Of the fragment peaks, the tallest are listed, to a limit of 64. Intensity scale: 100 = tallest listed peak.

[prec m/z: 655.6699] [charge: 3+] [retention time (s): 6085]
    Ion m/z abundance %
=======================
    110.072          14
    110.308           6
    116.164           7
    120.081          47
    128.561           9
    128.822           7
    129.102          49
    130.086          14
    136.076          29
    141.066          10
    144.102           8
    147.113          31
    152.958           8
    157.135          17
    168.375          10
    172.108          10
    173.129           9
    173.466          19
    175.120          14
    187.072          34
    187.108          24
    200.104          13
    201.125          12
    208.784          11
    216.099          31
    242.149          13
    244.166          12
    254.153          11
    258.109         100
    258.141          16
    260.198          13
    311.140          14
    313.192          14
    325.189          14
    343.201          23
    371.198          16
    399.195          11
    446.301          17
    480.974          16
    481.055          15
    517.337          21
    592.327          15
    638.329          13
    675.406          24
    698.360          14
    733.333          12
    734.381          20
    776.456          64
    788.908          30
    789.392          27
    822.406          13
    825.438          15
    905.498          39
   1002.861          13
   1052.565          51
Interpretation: ADALQAGASQFETSAAK(+58.01)LK [fair, 75%]; alternatively other [speculative, 25%]
Neutral mass: 1963.988 Da
Ions assigned: 120.081 immonium F; 129.102 y1-H2O; 130.086 y1-NH3; 147.113 y1; 172.108 internal-QA-CO; 187.072 b2; 200.104 internal-QA; 216.099 internal-SQ; 242.149 internal-LQ; 258.109 b3; 260.198 y2; 343.201 a4; 371.198 b4; 446.301 y3; 517.337 y4; 675.406 y6; 776.456 y7; 788.908 y15-H2O^2+; 789.392 y15-NH3^2+; 905.498 y8; 1052.565 y9

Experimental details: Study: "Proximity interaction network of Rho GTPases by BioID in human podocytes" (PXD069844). Sample: Homo sapiens. Recorded for this sample: material: immortalized podocytes, streptavidin pulldown; treatment: BioID bait Cdc42; genotype: wild type. Digestion protease: trypsin. Instrument used: Orbitrap Fusion.